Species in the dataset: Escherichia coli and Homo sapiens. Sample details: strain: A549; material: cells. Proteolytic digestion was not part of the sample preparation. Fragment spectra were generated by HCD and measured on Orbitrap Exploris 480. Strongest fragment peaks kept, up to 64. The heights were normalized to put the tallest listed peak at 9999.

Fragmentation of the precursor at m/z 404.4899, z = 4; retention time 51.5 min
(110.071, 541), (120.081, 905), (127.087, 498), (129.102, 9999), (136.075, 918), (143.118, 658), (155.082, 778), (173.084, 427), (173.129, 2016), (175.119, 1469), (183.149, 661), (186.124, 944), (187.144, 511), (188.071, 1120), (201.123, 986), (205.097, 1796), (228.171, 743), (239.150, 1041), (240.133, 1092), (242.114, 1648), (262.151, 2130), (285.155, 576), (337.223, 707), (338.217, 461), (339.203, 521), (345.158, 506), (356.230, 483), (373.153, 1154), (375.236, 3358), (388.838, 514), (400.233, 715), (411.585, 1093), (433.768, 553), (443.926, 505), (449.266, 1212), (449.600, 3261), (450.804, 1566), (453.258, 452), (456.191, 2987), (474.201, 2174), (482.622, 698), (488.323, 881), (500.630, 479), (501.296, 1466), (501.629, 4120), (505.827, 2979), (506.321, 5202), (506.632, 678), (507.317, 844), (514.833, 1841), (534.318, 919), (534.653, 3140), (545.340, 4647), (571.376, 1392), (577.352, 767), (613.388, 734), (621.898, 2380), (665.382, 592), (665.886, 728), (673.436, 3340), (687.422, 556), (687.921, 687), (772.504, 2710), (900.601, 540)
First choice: PGSMTIQKVKGLLSR, probability 99%
PTMs: none | Formula: C70H127N21O20S | Calculated monoisotopic mass: 1613.9287 Da | Share of listed intensity explained: 56% | Protein: Tubulin-specific chaperone E (TBCE, Q15813) | Residues: 466-480 | Stretches of unproven order: none
Assigned peaks:
(110.071, 541) ?, (120.081, 905) ?, (127.087, 498) a(2), (129.102, 9999) ?, (136.075, 918) ?, (143.118, 658) ?, (155.082, 778) b(2), (173.084, 427) ?, (173.129, 2016) int. LS-CO, (175.119, 1469) y(1), (183.149, 661) ?, (186.124, 944) int. KG, (187.144, 511) ?, (188.071, 1120) ?, (201.123, 986) int. LS, (205.097, 1796) ?, (228.171, 743) int. KV, (239.150, 1041) ?, (240.133, 1092) ?, (242.114, 1648) b(3), (262.151, 2130) y(2), (285.155, 576) ?, (337.223, 707) y(6)++, (338.217, 461) ?, (339.203, 521) ?, (345.158, 506) a(4), (356.230, 483) int. QKV, (373.153, 1154) b(4), (375.236, 3358) y(3), (388.838, 514) ?, (400.233, 715) parent-NH3++++, (411.585, 1093) ?, (433.768, 553) ?, (443.926, 505) ?, (449.266, 1212) ?, (449.600, 3261) ?, (450.804, 1566) y(8)++, (453.258, 452) ?, (456.191, 2987) b(5)-H2O, (474.201, 2174) b(5), (482.622, 698) ?, (488.323, 881) y(4), (500.630, 479) ?, (501.296, 1466) ?, (501.629, 4120) ?, (505.827, 2979) y(9)-H2O++, (506.321, 5202) y(9)-NH3++, (506.632, 678) y(14)+++, (507.317, 844) ?, (514.833, 1841) y(9)++, (534.318, 919) ?, (534.653, 3140) ?, (545.340, 4647) y(5), (571.376, 1392) y(10)++, (577.352, 767) ?, (613.388, 734) y(11)-NH3++, (621.898, 2380) y(11)++, (665.382, 592) ?, (665.886, 728) ?, (673.436, 3340) y(6), (687.422, 556) y(12)++, (687.921, 687) y(12)++ isotope, (772.504, 2710) y(7), (900.601, 540) y(8)